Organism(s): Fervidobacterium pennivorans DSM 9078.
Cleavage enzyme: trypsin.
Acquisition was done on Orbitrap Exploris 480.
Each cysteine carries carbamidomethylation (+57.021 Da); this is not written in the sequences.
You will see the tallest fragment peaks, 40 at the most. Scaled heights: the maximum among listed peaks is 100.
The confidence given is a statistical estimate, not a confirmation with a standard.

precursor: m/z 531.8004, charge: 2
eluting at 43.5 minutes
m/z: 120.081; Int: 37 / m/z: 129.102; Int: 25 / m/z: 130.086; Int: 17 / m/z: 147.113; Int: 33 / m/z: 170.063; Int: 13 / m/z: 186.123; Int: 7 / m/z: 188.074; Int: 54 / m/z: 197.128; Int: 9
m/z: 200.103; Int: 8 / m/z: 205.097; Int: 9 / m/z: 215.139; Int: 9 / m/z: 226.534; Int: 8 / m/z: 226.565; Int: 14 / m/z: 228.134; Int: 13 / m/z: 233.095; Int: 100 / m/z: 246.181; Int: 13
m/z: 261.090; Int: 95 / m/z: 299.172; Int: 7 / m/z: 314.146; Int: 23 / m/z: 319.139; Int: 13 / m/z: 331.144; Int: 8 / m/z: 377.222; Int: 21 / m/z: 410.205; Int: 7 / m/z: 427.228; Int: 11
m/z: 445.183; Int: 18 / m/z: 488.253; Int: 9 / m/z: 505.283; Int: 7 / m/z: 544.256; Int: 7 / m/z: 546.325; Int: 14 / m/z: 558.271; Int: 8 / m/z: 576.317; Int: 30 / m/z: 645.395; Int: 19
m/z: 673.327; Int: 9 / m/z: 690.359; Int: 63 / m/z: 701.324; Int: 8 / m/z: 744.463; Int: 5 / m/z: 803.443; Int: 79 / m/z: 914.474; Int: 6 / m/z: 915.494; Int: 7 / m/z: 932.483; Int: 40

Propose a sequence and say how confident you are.
1. FGNVVSAGAIK | 0.99

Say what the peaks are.
immonium F = 120.081, y1-H2O = 129.102, y1-NH3 = 130.086, y1 = 147.113, b2 = 205.097, b3 = 319.139, y6 = 546.325, y7 = 645.395, y8 = 744.463
Another precursor seems to contribute: MEINAQMVK (2+), giving y2 = 246.181, b2 = 261.090, y3 = 377.222, y4 = 505.283, y5 = 576.317, y6 = 690.359, y7 = 803.443, y8 = 932.483